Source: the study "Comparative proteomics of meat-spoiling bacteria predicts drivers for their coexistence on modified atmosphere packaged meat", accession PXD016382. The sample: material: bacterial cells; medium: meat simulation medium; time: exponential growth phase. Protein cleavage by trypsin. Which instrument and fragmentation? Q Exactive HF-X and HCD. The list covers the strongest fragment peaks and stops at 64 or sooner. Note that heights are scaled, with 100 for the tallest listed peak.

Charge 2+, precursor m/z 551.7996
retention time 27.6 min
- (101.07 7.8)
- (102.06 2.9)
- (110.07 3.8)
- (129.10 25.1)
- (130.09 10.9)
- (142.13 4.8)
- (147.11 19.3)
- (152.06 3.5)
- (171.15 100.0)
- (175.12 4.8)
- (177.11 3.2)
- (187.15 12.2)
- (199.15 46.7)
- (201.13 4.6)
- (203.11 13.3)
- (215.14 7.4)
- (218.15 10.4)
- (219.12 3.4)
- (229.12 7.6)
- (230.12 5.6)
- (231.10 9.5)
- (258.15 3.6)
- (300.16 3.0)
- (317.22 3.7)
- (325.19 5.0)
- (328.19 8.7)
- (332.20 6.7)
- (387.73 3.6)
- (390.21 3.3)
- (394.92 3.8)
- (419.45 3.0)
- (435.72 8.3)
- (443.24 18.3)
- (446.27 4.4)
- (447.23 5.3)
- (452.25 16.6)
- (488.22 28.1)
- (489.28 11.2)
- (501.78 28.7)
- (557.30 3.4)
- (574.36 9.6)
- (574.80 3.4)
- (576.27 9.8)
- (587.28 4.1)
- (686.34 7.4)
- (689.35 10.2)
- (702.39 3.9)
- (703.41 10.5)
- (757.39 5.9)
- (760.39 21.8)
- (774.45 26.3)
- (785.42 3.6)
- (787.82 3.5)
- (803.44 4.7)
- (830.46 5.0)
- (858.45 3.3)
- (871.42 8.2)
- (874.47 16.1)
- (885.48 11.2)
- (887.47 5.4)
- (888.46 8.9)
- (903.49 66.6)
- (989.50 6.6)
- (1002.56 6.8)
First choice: ITQAIEN(deam)GQK
Estimated probability: 0.99
Monoisotopic mass: 1101.5666 Da
From protein: Single-stranded-DNA-specific exonuclease RecJ (recJ, A0A7Z8CYG0)
Protein positions: 75-84
Peak identities:
- (101.07 7.8) = Q immonium
- (102.06 2.9) = E immonium
- (110.07 3.8) = unknown
- (129.10 25.1) = y1-18
- (130.09 10.9) = y1-17
- (142.13 4.8) = unknown
- (147.11 19.3) = y1
- (152.06 3.5) = unknown
- (171.15 100.0) = unknown
- (175.12 4.8) = unknown
- (177.11 3.2) = unknown
- (187.15 12.2) = a2
- (199.15 46.7) = unknown
- (201.13 4.6) = unknown
- (203.11 13.3) = unknown
- (215.14 7.4) = b2
- (218.15 10.4) = unknown
- (219.12 3.4) = unknown
- (229.12 7.6) = unknown
- (230.12 5.6) = unknown
- (231.10 9.5) = unknown
- (258.15 3.6) = y2-17
- (300.16 3.0) = unknown
- (317.22 3.7) = unknown
- (325.19 5.0) = b3-18
- (328.19 8.7) = unknown
- (332.20 6.7) = y3
- (387.73 3.6) = unknown
- (390.21 3.3) = unknown
- (394.92 3.8) = unknown
- (419.45 3.0) = unknown
- (435.72 8.3) = y8-18^2
- (443.24 18.3) = unknown
- (446.27 4.4) = unknown
- (447.23 5.3) = y4
- (452.25 16.6) = unknown
- (488.22 28.1) = unknown
- (489.28 11.2) = unknown
- (501.78 28.7) = unknown
- (557.30 3.4) = unknown
- (574.36 9.6) = unknown
- (574.80 3.4) = unknown
- (576.27 9.8) = y5
- (587.28 4.1) = unknown
- (686.34 7.4) = unknown
- (689.35 10.2) = y6
- (702.39 3.9) = unknown
- (703.41 10.5) = unknown
- (757.39 5.9) = unknown
- (760.39 21.8) = y7
- (774.45 26.3) = unknown
- (785.42 3.6) = unknown
- (787.82 3.5) = unknown
- (803.44 4.7) = unknown
- (830.46 5.0) = unknown
- (858.45 3.3) = unknown
- (871.42 8.2) = y8-17
- (874.47 16.1) = unknown
- (885.48 11.2) = unknown
- (887.47 5.4) = unknown
- (888.46 8.9) = y8
- (903.49 66.6) = unknown
- (989.50 6.6) = y9
- (1002.56 6.8) = unknown